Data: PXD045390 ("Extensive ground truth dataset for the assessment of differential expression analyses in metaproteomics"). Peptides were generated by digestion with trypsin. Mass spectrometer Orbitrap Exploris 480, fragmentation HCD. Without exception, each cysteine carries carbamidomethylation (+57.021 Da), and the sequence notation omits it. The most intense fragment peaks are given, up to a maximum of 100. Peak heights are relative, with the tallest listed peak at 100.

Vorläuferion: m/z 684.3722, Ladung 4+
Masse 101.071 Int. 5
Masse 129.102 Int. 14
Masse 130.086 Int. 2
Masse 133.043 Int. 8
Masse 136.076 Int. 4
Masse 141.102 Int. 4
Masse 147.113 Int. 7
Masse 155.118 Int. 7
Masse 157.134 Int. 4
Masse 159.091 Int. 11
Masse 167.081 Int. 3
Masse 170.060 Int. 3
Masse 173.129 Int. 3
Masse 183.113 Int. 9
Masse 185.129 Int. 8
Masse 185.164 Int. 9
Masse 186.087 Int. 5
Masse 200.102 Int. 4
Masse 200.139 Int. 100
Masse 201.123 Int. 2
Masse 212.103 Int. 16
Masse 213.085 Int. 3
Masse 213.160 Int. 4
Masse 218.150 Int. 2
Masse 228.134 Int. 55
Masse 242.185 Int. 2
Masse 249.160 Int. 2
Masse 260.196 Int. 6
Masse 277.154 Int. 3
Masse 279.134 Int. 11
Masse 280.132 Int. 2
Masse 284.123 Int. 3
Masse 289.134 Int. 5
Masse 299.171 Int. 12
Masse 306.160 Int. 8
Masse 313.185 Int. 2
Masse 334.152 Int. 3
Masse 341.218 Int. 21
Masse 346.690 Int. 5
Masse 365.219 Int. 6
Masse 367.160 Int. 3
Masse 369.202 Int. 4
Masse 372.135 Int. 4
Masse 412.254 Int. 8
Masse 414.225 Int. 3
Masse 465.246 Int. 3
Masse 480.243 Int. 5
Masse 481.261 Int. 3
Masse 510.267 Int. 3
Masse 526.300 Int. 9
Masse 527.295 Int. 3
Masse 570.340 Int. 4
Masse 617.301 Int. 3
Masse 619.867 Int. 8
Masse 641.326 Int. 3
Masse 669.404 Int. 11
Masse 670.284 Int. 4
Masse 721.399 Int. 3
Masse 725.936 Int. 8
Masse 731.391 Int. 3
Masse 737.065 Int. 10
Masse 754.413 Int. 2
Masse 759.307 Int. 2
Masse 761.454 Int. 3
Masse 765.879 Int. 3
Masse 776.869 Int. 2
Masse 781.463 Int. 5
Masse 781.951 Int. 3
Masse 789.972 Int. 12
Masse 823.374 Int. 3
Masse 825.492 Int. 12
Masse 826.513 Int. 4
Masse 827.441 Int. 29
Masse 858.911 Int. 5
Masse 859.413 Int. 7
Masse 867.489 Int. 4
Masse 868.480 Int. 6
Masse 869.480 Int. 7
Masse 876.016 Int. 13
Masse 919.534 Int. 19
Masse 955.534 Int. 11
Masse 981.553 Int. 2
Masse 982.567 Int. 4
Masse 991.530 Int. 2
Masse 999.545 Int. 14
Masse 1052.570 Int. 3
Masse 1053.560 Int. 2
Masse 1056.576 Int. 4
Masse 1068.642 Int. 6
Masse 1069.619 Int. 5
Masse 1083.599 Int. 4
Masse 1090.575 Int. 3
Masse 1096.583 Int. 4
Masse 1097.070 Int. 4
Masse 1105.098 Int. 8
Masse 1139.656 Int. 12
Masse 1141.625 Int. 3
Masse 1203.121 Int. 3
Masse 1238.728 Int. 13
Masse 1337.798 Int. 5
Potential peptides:
  NIIANPNCSTAQLVVALKPLHDFAK 99%
Modifications: only the fixed ones; Elemental formula: C122H200N34O35S; Monoisotopic mass: 2733.4636 Da; Precursor mass error: -1.4 ppm; Explained intensity: 72%; Bonds covered: 21 of 24; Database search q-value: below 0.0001; Order not shown by the fragments: N1-I2, A16-L17, P19-L20
Ion assignments:
* 200.139 = a2
* 228.134 = b2
* 827.441 = y7
* 341.218 = b3
* 919.534 = y17 2+
* 212.103 = internal-NP
* 999.545 = y18 2+
* 129.102 = y1-H2O
* 876.016 = y16 2+
* 1238.728 = y11
* 825.492 = y15 2+
* 789.972 = y14 2+
* 299.171 = internal-IAN
* 1139.656 = y10
* 955.534 = y8
* 669.404 = y12 2+
* 737.065 = y20 3+
* 185.164 = internal-LV-CO
* 183.113 = y3 2+
* 526.300 = b5
* 619.867 = y11 2+
* 412.254 = b4
* 725.936 = y13 2+
* 185.129 = internal-IA
* 133.043 = imm. C(cam)
* 1105.098 = y20 2+
* 147.113 = y1
* 365.219 = y3
* 1337.798 = y12
* 186.087 = internal-AN
* 101.071 = imm. Q
* 781.463 = y14-NH3 2+
* 480.243 = y4
* 867.489 = y16-NH3 2+
* 372.135 = internal-PNC
* 1056.576 = y19 2+
* 1096.583 = y20-NH3 2+
* 200.102 = internal-AQ
* 213.160 = internal-LV
* 157.134 = internal-IA-CO
* 570.340 = y10 2+
* 414.225 = y7 2+
* 617.301 = y5
* 242.185 = internal-LK
* 130.086 = y1-NH3
* 201.123 = y2-NH3
* 313.185 = internal-AQL
* 218.150 = y2